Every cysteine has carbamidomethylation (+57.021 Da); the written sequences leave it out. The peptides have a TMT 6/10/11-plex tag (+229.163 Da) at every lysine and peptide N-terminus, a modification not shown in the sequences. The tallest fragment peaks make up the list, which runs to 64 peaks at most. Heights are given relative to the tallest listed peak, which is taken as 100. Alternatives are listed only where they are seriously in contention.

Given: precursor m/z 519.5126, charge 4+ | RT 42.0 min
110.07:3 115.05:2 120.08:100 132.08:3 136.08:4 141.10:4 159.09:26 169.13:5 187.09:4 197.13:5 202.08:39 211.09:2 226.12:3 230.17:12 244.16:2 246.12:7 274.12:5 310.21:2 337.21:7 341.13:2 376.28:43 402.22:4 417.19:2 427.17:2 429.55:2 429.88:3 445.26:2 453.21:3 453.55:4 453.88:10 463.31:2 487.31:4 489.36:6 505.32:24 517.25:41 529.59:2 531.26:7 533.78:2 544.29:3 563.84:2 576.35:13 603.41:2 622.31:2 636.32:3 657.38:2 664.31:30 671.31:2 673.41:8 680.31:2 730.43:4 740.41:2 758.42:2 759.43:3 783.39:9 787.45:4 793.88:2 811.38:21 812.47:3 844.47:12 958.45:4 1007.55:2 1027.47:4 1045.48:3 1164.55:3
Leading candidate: GDDFFFSWGGGPAEK, probability 99%
Chemical formula: C92[13C]8H137N19[15N]2O27
Precursor mass error: +0.5 ppm
Cleavages seen: 13 of 14
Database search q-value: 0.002
Order not fixed by the main ion series: G1-D2
Assignments:
mz,ion
120.08,F immonium
376.28,y1
517.25,b3
664.31,b4
159.09,W immonium
505.32,y2
811.38,b5
576.35,y3
844.47,y7
230.17,intact tag
783.39,a5
673.41,y4
337.21,y4^2
246.12,internal SW-28
274.12,internal SW
487.31,y2-18
1027.47,b7-18
402.22,b2
787.45,y6
958.45,b6
730.43,y5
636.32,a4
1045.48,b7
226.12,internal GPA
244.16,y2-18^2
115.05,internal GG

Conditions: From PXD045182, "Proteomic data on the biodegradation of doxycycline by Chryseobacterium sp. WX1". The sample is from Chryseobacterium sp. P567. Experimental condition: strain: WX1; material: cells; time: 24 h; medium: doxycycline degradation medium. The proteins had been digested by trypsin. Run on Orbitrap Exploris 480, fragmented with HCD.